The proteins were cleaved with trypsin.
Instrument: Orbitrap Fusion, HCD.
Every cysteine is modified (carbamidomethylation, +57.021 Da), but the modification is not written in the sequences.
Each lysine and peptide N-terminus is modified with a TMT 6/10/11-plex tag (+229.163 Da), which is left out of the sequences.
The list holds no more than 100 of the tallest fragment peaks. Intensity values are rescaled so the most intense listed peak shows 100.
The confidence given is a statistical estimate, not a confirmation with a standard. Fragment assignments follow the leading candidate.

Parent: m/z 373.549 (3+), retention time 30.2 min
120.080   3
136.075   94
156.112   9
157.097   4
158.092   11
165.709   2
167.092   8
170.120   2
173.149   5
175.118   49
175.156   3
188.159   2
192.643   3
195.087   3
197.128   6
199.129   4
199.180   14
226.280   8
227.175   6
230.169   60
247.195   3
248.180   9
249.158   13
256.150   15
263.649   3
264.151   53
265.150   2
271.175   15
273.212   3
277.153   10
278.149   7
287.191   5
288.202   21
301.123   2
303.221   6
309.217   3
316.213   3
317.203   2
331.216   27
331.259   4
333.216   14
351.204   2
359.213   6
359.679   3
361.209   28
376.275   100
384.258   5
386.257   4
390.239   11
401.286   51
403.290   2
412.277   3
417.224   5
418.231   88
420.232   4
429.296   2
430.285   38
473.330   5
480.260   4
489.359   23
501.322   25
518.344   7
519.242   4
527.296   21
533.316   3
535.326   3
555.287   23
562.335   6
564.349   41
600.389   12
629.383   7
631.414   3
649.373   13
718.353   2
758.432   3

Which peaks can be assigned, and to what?
175.12 y1 +R
288.20 y2 +I
401.29 y3 +L
564.35 y4 +Y
351.20 y5^2 +H
758.43 y6 +G
361.21 b1 +M
418.23 b2 +G
555.29 b3 +H
278.15 b3^2
718.35 b4 +Y
359.68 b4^2
158.09 y1-NH3
271.18 y2-NH3
384.26 y3-NH3
333.22 a1
390.24 a2
527.30 a3
167.09 int(GH-CO)
195.09 int(GH)
199.18 int(LI-CO)
227.18 int(LI)
249.16 int(YL-CO)
277.15 int(YL)
136.08 Y immonium
230.17 whole tag

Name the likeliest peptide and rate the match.
MGHYLIR, confident

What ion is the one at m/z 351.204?
The signal at m/z 351.204 corresponds to y5^2, namely the last 5 residues (HYLIR), charge 2+.

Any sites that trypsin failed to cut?
No, none.

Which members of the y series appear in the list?
y1, y2, y3, y4, y5 and y6.

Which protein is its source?
Probable ATP-dependent RNA helicase DDX60-like (DDX60L, Q5H9U9), residues 723 to 729 (not unique: other genes encoding it, 1).